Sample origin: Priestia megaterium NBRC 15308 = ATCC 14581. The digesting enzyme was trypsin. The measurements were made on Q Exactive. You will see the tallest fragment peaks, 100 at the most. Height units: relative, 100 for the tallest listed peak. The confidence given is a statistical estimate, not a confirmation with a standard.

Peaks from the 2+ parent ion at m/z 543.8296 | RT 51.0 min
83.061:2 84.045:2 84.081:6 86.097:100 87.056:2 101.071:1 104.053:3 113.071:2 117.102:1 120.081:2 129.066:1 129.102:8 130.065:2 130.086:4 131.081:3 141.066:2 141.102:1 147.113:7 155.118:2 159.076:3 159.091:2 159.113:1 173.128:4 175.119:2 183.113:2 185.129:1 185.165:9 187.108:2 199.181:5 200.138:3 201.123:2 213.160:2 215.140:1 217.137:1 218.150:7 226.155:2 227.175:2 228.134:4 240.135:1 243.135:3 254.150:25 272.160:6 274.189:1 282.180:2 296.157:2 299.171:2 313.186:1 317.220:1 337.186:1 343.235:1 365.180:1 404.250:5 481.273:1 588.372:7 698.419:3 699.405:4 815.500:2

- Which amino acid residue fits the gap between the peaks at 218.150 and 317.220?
  The step is 99.070; valine (V) has residue mass 99.068 and matches it.

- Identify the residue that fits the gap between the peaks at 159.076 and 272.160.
  The spacing comes out at 113.084. That corresponds to leucine or isoleucine (L/I), residue mass 113.084.

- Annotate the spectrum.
  147.11 -> y1 +K | 218.15 -> y2 +A | 317.22 -> y3 +V | 404.25 -> y4 +S | 588.37 -> y6 +AI | 815.50 -> y8 +VQ | 159.08 -> b2 +AS | 272.16 -> b3 +I | 129.10 -> y1-H2O | 130.09 -> y1-NH3 | 200.14 -> y2-H2O | 201.12 -> y2-NH3 | 698.42 -> y7-H2O | 699.41 -> y7-NH3 | 141.07 -> b2-H2O | 254.15 -> b3-H2O | 481.27 -> b5-H2O | 131.08 -> a2 | 159.11 -> int(SV-CO) | 185.13 -> int(AI) | 185.17 -> int(IV-CO) | 187.11 -> int(SV) | 213.16 -> int(IV) | 228.13 -> int(VQ) | 299.17 -> int(VQA) | 313.19 -> int(QAI) | 84.05 -> immonium Q-NH3 | 84.08 -> immonium K-NH3 | 86.10 -> immonium L/I | 101.07 -> immonium Q

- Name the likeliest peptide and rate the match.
  * ASIVQAISVAK: confident, 99%

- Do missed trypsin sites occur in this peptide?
  No.

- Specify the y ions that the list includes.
  y1, y2, y3, y4, y6 and y8.

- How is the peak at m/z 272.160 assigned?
  The ion observed at m/z 272.160 is b3. It represents the first 3 residues (ASI), charge 1+.